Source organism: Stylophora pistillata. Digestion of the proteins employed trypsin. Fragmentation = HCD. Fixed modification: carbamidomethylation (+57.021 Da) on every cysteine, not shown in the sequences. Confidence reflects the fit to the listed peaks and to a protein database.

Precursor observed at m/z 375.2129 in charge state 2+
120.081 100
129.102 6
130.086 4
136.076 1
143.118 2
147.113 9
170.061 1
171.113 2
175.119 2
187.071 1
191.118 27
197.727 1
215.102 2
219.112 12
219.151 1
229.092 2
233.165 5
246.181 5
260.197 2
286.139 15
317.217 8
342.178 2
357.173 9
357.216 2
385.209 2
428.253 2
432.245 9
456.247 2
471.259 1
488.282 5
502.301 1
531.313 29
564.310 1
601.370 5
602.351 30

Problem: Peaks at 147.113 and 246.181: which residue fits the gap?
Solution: The spacing comes out at 99.068. That corresponds to valine (V), residue mass 99.068.

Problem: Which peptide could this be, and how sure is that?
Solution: FAVDAVK
Confidence in the match: 0.99
Alternative assignments: none

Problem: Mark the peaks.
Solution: 120.081 -> immonium F; 602.351 -> y(6); 531.313 -> y(5); 191.118 -> a(2); 286.139 -> int(AVD); 219.112 -> b(2); 147.113 -> y(1); 432.245 -> y(4); 357.173 -> int(AVDA); 317.217 -> y(3); 129.102 -> y(1)-H2O; 246.181 -> y(2); 130.086 -> y(1)-NH3; 215.102 -> int(VD); 385.209 -> int(VDAV); 143.118 -> int(AV-CO); 171.113 -> int(AV); 187.071 -> int(DA)

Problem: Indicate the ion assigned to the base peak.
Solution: Identity of m/z 120.081: immonium F - the immonium ion of phenylalanine.

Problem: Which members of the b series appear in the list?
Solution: b2.